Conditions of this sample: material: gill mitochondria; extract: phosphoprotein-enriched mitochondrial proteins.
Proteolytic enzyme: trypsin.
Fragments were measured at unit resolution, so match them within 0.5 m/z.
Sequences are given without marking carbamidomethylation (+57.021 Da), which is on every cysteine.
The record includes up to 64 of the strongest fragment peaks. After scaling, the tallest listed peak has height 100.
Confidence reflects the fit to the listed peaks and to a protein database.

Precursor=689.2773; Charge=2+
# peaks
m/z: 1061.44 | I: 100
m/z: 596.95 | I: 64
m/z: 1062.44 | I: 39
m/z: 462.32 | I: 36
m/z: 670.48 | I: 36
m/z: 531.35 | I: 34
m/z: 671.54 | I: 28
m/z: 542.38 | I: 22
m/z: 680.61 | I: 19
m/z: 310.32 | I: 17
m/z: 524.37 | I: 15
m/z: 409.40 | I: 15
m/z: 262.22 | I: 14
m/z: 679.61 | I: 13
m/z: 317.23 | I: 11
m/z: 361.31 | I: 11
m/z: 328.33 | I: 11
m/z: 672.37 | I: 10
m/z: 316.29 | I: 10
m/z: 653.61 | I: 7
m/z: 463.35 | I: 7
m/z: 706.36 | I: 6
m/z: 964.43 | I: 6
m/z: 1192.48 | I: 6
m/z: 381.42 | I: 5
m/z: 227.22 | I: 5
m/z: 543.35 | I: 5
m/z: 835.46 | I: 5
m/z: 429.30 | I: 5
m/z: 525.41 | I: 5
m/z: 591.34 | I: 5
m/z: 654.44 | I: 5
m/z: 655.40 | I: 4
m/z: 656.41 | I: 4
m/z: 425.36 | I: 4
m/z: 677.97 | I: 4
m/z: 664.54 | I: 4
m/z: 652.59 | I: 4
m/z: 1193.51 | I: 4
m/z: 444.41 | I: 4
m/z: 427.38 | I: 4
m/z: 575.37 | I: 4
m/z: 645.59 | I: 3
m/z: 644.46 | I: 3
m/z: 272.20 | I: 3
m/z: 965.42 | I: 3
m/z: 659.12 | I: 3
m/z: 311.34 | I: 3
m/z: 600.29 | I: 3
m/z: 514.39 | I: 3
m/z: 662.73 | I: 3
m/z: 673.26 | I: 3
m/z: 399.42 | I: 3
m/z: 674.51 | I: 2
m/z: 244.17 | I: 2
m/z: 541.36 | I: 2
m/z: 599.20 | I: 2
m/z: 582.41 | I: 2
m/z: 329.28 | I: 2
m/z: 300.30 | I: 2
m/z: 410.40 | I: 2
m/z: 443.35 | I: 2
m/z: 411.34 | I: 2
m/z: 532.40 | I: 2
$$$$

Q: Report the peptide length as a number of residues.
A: 12 residues in total.

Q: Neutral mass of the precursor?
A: The expression (m/z − 1.00728) × 2 evaluates to 1376.540 Da.

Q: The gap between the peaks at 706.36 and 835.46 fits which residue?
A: The step is 129.10; glutamate (E) has residue mass 129.04 and matches it.

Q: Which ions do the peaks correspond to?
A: 1061.44 [y9], 596.95 [y10++], 1062.44 [y9 isotope], 462.32 [y4], 531.35 [y9++], 680.61 [precursor-H2O++], 409.40 [y7-H2O++], 317.23 [b3], 672.37 [b6], 463.35 [y4 isotope], 706.36 [y6], 964.43 [y8], 1192.48 [y10], 835.46 [y7], 591.34 [y5], 1193.51 [y10 isotope], 965.42 [y8 isotope], 673.26 [b6 isotope], 300.30 [b3-NH3]

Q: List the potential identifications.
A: ANMPEEDEDAEK (99%)

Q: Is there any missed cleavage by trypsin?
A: Zero.

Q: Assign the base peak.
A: The m/z 1061.44 peak is y9, meaning the last 9 residues (PEEDEDAEK), charge 1+.